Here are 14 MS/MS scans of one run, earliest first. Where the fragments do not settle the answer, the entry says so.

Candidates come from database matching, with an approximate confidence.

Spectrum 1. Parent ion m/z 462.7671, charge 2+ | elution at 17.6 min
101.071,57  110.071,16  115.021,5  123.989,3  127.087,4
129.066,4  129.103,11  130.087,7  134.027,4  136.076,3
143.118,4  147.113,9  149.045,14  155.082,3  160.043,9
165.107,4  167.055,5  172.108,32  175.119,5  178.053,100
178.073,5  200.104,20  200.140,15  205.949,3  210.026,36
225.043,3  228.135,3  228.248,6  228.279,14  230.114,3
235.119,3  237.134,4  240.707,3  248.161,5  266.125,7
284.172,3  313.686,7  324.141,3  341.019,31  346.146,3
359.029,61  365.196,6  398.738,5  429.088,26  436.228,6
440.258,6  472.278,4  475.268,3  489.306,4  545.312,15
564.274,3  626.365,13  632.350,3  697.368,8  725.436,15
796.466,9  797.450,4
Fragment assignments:
  147.113 y1 +K
  248.161 y2 +T
  489.306 y4 +QL
  626.365 y5 +H
  313.686 y5++
  725.436 y6 +V
  796.466 y7 +A
  398.738 y7++
  129.066 b1 +[+57.0215]-A
  200.104 b2 +A
  436.228 b4 +VH
  129.103 y1-H2O
  130.087 y1-NH3
  472.278 y4-NH3
  101.071 a1
  172.108 a2
  365.196 internal VHQ
  110.071 Imm-H
Peptide matches:
1. [+57.0215]-AAVHQLTK: 85%
Matched intensity: 35%; Measured neutral mass: 923.520 Da

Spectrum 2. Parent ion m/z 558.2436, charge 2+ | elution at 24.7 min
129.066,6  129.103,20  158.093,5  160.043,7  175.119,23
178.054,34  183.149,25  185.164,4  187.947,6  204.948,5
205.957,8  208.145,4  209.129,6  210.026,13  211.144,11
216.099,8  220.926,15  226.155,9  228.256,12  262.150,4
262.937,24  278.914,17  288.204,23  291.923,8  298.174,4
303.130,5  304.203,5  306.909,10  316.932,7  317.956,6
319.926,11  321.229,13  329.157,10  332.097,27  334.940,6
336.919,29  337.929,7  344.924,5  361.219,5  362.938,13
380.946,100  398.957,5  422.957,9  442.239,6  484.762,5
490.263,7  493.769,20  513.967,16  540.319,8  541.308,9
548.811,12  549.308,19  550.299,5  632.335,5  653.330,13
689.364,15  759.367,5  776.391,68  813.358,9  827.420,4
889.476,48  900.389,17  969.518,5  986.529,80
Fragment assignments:
  175.119 y1 +R
  262.150 y2 +S
  361.219 y3 +V
  490.263 y4 +E
  653.330 y5 +Y
  813.358 y6 +C[+57.0215]
  900.389 y7 +S
  216.099 b2 +TN
  303.130 b3 +S
  158.093 y1-NH3
Peptide matches:
1. TNSC[+57.0215]YEVSR: 90%
Matched intensity: 10%; Measured neutral mass: 1114.473 Da; Cleavage: one end was not made by the enzyme

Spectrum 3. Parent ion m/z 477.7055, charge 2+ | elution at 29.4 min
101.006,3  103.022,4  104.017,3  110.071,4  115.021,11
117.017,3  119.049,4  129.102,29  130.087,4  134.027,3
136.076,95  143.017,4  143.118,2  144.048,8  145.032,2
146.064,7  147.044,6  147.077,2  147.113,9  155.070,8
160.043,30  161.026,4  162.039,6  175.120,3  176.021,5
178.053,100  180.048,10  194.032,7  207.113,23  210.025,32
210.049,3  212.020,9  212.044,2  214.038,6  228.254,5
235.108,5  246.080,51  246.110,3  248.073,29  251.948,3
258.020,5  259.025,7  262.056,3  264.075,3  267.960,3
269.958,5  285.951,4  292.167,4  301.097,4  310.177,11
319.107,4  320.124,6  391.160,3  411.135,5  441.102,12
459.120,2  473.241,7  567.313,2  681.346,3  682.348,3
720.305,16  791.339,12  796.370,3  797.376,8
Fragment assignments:
  147.113 y1 +K
  310.177 y2 +Y
  473.241 y3 +Y
  720.305 y5 +SC[+57.0215]
  791.339 y6 +A
  235.108 b2 +YA
  129.102 y1-H2O
  130.087 y1-NH3
  292.167 y2-H2O
  207.113 a2
  301.097 internal ASC[+57.0215]-H2O
  319.107 internal ASC[+57.0215]
  411.135 internal SC[+57.0215]Y
  136.076 Imm-Y
Peptide matches:
1. YASC[+57.0215]YYK: 80%
Measured neutral mass: 953.396 Da

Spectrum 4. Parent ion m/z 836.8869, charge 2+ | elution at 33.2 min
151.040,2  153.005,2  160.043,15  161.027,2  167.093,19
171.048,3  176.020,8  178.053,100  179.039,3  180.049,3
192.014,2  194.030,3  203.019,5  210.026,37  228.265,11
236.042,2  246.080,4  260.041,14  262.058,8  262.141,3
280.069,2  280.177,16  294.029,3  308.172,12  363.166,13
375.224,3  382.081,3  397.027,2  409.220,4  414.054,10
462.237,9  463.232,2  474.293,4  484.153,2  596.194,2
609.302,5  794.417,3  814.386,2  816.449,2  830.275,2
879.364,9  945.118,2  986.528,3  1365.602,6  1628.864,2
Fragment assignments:
  596.194 y5
  879.364 y8 +PSV
  1365.602 y13
  308.172 b2 +[+57.0215]-HL
  409.220 b3 +T
  609.302 b5 +AE
  794.417 b7 +GK
  462.237 b4-H2O
  167.093 a1
  280.177 a2
Peptide matches:
1. [+57.0215]-HLTAEGKPSVC[+57.0215]SSEN: 30%
2. H[+57.0215]LTAEGKPSVC[+57.0215]SSEN: 10%
Measured neutral mass: 1671.759 Da

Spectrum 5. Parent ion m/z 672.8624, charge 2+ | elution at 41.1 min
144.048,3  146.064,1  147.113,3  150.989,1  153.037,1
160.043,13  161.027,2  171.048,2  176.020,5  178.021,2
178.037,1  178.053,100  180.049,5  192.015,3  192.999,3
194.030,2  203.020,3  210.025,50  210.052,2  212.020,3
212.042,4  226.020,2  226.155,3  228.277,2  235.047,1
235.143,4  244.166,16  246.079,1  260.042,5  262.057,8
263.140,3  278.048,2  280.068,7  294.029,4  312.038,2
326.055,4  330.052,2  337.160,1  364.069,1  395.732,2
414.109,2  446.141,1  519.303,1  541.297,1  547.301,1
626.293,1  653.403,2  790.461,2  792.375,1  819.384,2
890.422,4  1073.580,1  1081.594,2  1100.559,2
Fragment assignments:
  147.113 y1 +K
  244.166 y2 +P
  653.403 y7
  790.461 y8 +H
  395.732 y8++
  1081.594 y10 +YQ
  541.297 y10++
  263.140 b2 +YV
  819.384 b7
  890.422 b8 +A
  1100.559 b10 +PI
  226.155 y2-H2O
  235.143 a2
Peptide matches:
1. YVYQHGAAPIPK picked at isotope +1: 90%
Matched intensity: 15%; Measured neutral mass: 1343.710 Da (M+1 peak)

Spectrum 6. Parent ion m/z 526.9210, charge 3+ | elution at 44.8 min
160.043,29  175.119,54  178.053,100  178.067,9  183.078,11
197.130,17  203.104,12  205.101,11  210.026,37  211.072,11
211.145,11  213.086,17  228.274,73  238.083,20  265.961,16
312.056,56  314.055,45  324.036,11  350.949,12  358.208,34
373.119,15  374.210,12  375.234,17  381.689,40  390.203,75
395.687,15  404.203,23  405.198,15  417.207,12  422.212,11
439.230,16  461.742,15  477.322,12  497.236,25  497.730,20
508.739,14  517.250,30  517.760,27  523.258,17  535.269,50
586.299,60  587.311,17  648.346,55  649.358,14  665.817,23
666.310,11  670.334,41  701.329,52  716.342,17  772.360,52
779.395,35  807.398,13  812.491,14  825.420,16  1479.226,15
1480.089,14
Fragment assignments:
  175.119 y1 +R
  439.230 y3 +TY
  586.299 y4 +F
  701.329 y5 +D
  772.360 y6 +A
  665.817 y10++
  716.342 y11++ +T
  670.334 b5
  807.398 b6 +H
  404.203 b6++
  497.236 b8++ +AD
  395.687 b6-NH3++
  779.395 a6
  422.212 internal H[+57.0215]LN
Peptide matches:
1. FTH[+57.0215]LNHADFTYR: 65%
2. FTHLNH[+57.0215]ADFTYR: 5%
Measured neutral mass: 1577.741 Da

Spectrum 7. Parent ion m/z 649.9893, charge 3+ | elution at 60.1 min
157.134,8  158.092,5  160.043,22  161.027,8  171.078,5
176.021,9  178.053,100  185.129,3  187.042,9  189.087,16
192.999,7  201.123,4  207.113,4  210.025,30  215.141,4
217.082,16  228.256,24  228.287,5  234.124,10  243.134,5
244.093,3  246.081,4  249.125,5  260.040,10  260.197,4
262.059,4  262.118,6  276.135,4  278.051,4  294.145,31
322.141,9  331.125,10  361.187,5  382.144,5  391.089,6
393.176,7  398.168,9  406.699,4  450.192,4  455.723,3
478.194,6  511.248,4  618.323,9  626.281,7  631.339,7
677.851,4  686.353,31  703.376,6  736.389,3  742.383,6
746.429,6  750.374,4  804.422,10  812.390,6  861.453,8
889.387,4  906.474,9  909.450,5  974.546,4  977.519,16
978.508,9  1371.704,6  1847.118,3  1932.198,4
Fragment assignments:
  260.197 y2 +IK
  618.323 y5 +PC[+57.0215]T
  746.429 y6 +K
  861.453 y7 +D
  974.546 y8 +I
  1371.704 y12
  686.353 y12++
  217.082 b2 +SE
  331.125 b3 +N
  478.194 b4 +F
  189.087 a2
Peptide matches:
1. SENFVPGNEIDKPC[+57.0215]TIK: 99%
Matched intensity: 19%; Measured neutral mass: 1946.946 Da; Cleavage: one end was not made by the enzyme

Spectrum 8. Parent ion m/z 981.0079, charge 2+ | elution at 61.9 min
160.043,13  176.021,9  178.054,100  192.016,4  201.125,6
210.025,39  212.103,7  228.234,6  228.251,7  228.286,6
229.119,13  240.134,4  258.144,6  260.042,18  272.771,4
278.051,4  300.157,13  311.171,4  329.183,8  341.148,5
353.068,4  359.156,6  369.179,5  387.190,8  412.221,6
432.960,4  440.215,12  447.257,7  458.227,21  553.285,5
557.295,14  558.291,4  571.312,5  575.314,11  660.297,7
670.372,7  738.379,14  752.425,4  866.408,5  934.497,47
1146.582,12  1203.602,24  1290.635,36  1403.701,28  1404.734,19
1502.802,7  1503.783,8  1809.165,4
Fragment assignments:
  447.257 y4
  575.314 y5 +Q
  738.379 y6 +Y
  934.497 y8 +PV
  1146.582 y10 +PD
  1203.602 y11 +G
  1290.635 y12 +S
  1502.802 y14 +VL
  229.119 b2 +VE
  300.157 b3 +A
  387.190 b4 +S
  458.227 b5 +A
  557.295 b6 +V
  670.372 b7 +L
  558.291 y5-NH3
  369.179 b4-H2O
  440.215 b5-H2O
  201.125 a2
  240.134 internal SAV-H2O
  258.144 internal SAV
  329.183 internal ASAV
  359.156 internal EASA
  660.297 internal PVYQGD
Peptide matches:
1. VEASAVLSGPDPVYQGDKK picked at isotope +1: 99%
Matched intensity: 48%; Measured neutral mass: 1960.001 Da (M+1 peak)

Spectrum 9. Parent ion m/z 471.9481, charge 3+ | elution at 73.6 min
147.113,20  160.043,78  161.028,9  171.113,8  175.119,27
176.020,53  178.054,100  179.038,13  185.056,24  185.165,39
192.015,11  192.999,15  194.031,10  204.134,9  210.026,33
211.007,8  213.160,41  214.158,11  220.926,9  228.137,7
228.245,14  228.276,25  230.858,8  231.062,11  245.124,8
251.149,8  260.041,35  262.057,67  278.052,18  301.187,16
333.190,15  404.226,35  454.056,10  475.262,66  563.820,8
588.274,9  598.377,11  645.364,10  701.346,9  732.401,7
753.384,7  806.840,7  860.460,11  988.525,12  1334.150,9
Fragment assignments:
  175.119 y1 +R
  333.190 y3 +AS
  404.226 y4 +A
  475.262 y5 +A
  645.364 y7 +GI
  732.401 y8 +S
  860.460 y10 +GA
  988.525 y12 +GA
  213.160 b2 +IV
  245.124 y2-NH3
  185.165 a2
Peptide matches:
1. IVIVGAGASGIAAASR picked at isotope +1: 99%
Matched intensity: 28%; Measured neutral mass: 1412.822 Da (M+1 peak)

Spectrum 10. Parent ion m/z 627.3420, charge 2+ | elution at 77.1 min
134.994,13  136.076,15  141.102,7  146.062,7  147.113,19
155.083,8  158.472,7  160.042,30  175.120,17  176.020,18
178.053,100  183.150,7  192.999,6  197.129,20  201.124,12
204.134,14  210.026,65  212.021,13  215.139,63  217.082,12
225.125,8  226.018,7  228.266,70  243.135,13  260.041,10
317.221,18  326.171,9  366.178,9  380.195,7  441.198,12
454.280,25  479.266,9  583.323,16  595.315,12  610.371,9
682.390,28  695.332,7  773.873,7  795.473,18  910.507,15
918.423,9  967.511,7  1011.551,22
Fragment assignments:
  147.113 y1 +K
  454.280 y3 +H[+57.0215]L
  583.323 y4 +E
  682.390 y5 +V
  795.473 y6 +L
  910.507 y7 +D
  1011.551 y8 +T
  243.135 b2 +EL
  225.125 b2-H2O
  326.171 b3-H2O
  441.198 b4-H2O
  215.139 a2
Peptide matches:
1. ELTDLVEH[+57.0215]LK: 35%
2. ELTDLVEHLK[+57.0215]: 20%
Measured neutral mass: 1252.669 Da

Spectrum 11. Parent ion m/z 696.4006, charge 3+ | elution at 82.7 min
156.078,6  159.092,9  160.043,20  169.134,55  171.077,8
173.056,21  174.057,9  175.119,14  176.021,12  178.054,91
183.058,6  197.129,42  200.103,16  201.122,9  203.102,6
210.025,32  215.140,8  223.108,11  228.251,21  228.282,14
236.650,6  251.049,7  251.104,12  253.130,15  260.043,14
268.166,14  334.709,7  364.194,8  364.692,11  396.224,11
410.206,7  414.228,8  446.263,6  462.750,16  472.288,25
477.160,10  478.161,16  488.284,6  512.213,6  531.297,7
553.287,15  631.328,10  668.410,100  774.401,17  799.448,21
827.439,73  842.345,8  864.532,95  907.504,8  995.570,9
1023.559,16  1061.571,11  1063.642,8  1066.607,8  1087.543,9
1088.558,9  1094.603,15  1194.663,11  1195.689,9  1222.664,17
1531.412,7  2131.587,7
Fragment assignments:
  175.119 y1 +R
  472.288 y4 +PVT
  236.650 y4++
  668.410 y6 +PV
  334.709 y6++
  864.532 y8 +PV
  1063.642 y10 +AQ
  631.328 b5
  364.692 b6++ +P
  827.439 b7 +V
  414.228 b7++
  462.750 b8++ +P
  1023.559 b9 +V
  1094.603 b10 +A
  1222.664 b11 +Q
  488.284 y9-NH3++
  799.448 b15-NH3++
  995.570 a9
  1066.607 a10
  1194.663 a11
  169.134 internal PV-CO
  197.129 internal PV
  200.103 internal AQ
  201.122 internal VT
  268.166 internal PVA
  396.224 internal PVAQ
Peptide matches:
1. VDRPYPVPVAQPVPVPVTR picked at isotope +1: 99%
Matched intensity: 56%; Measured neutral mass: 2086.180 Da (M+1 peak)

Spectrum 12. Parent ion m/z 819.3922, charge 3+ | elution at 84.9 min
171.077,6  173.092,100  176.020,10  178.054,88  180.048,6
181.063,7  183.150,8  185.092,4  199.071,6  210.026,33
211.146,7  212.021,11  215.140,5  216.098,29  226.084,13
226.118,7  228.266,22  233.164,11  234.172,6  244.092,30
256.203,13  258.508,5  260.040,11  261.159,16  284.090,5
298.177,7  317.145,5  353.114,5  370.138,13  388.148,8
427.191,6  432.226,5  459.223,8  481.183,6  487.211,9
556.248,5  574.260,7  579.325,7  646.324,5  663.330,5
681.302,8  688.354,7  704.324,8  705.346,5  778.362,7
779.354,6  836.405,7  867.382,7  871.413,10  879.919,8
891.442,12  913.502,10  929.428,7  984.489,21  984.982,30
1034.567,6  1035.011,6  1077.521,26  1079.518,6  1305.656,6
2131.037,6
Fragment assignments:
  261.159 y2 +NK
  317.145 y5++ +NEE
  704.324 y6 +A
  867.382 y7 +Y
  1077.521 y9 +PL
  1305.656 y11 +DI
  984.489 y17++
  244.092 b2 +NE
  388.148 b4 +SG
  487.211 b5 +V
  778.362 y13-H2O++
  226.084 b2-H2O
  370.138 b4-H2O
  216.098 a2
  459.223 a5
  298.177 internal PIS
  663.330 internal PISPMH
  984.982 y17++ M+1
Peptide matches:
1. NESGVPISPMHDIPLYANEENK picked at isotope +2: 90%
Matched intensity: 32%; Measured neutral mass: 2455.155 Da (M+2 peak)

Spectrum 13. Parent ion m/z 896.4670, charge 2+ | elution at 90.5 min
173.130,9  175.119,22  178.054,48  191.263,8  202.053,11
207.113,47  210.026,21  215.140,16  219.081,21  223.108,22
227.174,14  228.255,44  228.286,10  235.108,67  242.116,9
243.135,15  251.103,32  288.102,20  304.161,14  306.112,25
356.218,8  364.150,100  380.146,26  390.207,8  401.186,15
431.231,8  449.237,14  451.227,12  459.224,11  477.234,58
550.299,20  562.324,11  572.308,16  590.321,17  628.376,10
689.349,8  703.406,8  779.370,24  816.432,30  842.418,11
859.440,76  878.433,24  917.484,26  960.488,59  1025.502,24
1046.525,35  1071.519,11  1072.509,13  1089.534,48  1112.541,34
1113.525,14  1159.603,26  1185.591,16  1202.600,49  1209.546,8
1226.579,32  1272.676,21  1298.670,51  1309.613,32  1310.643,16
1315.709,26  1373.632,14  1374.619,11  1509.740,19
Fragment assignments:
  175.119 y1 +R
  390.207 y3 +TN
  859.440 y7
  960.488 y8 +T
  1089.534 y9 +E
  1202.600 y10 +L
  1315.709 y11 +L
  235.108 b2 +SF
  364.150 b3 +E
  477.234 b4 +I
  590.321 b5 +L
  703.406 b6 +L
  842.418 y7-NH3
  1071.519 y9-H2O
  1072.509 y9-NH3
  1185.591 y10-NH3
  1298.670 y11-NH3
  459.224 b4-H2O
  572.308 b5-H2O
  207.113 a2
  562.324 a5
  215.140 internal EI-CO
  227.174 internal IL
  243.135 internal EI
  356.218 internal EIL
Peptide matches:
1. SFEILLETPNSK[+43.0058]TNR: 90%
Matched intensity: 49%; Measured neutral mass: 1790.919 Da

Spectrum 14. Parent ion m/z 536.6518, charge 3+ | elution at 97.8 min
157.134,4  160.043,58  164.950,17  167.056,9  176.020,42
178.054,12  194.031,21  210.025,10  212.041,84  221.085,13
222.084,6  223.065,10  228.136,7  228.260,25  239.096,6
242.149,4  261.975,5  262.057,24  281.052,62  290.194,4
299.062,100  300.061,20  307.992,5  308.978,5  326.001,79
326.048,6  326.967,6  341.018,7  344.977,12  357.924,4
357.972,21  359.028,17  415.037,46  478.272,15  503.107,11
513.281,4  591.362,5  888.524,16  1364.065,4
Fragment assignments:
  478.272 y4
  591.362 y5 +L
  888.524 y8 +PSL
  242.149 b3 +GAL
Peptide matches:
1. GALLNIHPSLLPSFK picked at isotope +1: 70%
Measured neutral mass: 1606.934 Da (M+1 peak)

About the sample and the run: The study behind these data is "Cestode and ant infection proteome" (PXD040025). Species: Temnothorax nylanderi. Protein digestion was performed with trypsin. The instrument in this experiment was Q Exactive HF; ions were fragmented by HCD.